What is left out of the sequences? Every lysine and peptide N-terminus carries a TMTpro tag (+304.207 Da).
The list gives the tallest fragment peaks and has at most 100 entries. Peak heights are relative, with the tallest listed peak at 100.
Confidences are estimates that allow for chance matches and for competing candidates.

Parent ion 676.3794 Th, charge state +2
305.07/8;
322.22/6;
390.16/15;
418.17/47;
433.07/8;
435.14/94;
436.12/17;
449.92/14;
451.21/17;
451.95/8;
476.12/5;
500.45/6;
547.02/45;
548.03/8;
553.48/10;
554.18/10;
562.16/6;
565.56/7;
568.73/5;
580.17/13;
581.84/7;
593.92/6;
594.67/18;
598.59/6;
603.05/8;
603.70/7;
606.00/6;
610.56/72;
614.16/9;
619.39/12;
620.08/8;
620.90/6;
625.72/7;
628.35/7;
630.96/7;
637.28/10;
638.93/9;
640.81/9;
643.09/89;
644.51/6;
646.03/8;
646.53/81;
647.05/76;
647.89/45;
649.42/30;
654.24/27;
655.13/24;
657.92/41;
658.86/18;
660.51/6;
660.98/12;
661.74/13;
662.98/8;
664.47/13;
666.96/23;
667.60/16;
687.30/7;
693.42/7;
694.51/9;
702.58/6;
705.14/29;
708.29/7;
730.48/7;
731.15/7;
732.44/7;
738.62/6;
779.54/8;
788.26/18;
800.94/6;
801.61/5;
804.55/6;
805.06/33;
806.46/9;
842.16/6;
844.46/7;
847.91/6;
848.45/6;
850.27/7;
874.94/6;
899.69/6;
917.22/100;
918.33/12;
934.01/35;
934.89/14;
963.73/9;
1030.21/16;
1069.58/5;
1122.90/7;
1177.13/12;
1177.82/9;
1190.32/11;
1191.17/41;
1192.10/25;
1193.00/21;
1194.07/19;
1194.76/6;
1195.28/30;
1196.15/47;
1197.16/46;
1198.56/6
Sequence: IEGTPDLFR
ID confidence: 90%
Next best: none close
Modifications: only the fixed ones | Precursor mass error: -1.9 ppm | Intensity explained: 32% | Bond coverage: 5 of 8 | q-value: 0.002 | Measured neutral mass: 1350.744 Da
What each peak is:
- 390.16: a1
- 418.17: b1
- 435.14: y3
- 436.12: y3 isotope
- 547.02: b2
- 548.03: b2 isotope
- 647.05: y5
- 666.96: parent-H2O++
- 705.14: b4
- 731.15: y6-NH3
- 805.06: y7
- 917.22: b6
- 918.33: b6 isotope
- 934.01: y8
- 934.89: y8 isotope
- 1030.21: b7

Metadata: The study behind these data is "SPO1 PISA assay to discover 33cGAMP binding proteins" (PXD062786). The sample was prepared from Bacillus phage SPO1. Experimental condition: material: phage-infected cell lysate; extract: soluble protein after heat treatment (PISA); multiplexed conditions: buffer control, 3′3′-cGAMP 200 µM, 3′3′-cGG 200 µM; heat gradient 48–58 °C. Cleavage enzyme: trypsin. Precursors were fragmented using CID; instrument: Orbitrap Eclipse. Fragments were measured at unit resolution, so match them within 0.5 m/z.